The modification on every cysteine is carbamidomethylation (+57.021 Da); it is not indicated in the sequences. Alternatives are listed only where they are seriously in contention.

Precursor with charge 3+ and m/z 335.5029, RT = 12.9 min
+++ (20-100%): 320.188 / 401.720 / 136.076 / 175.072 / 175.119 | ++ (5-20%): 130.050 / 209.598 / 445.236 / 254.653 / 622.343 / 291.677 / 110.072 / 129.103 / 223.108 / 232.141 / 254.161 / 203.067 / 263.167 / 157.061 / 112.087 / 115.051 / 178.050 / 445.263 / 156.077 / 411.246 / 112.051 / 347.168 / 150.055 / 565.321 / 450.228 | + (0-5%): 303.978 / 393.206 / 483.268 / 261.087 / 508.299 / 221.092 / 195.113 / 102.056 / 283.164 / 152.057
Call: DSYGGPPRR
Estimated confidence: very high, 99%
PTMs: none; Share of listed intensity explained: 75%; Backbone bonds with an ion: 6 of 8; Observed mass: 1003.487 Da
Ions assigned: 112.087 -> immonium R-NH3 | 115.051 -> int GG | 136.076 -> immonium Y | 175.072 -> a2 | 175.119 -> y1 | 195.113 -> int PP | 203.067 -> b2 | 221.092 -> int YG | 254.161 -> int PR | 254.653 -> y4-NH3++ | 263.167 -> y4++ | 283.164 -> y5-NH3++ | 291.677 -> y5++ | 320.188 -> y6++ | 393.206 -> y7-NH3++ | 401.720 -> y7++ | 411.246 -> y3-NH3 | 445.236 -> y8++ | 508.299 -> y4-NH3 | 565.321 -> y5-NH3 | 622.343 -> y6-NH3

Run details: Organism: Mus musculus. Brain hemispheres were dissociated to single cells, UV254-cross-linked or not, lysed in GndHCl and LysC-digested. Lysates were pre-cleared with empty beads (some samples), pulled down with oligo(dT), RNase-treated and trypsin-digested. Peptides were desalted on SCX/C18 StageTips and run by nanoLC-MS/MS on a Q Exactive HF with HCD DDA top12. Conditions of this sample: material: brain hemisphere dissociated cells; genotype: wild type (R6/2 littermate); treatment: UV cross-linked (254 nm); extract: oligo(dT) pull-down of RNA-bound peptides; method: Q Exactive HF, C18 nanoLC, DDA. Protease: trypsin. The technique used to fragment the peptides was HCD.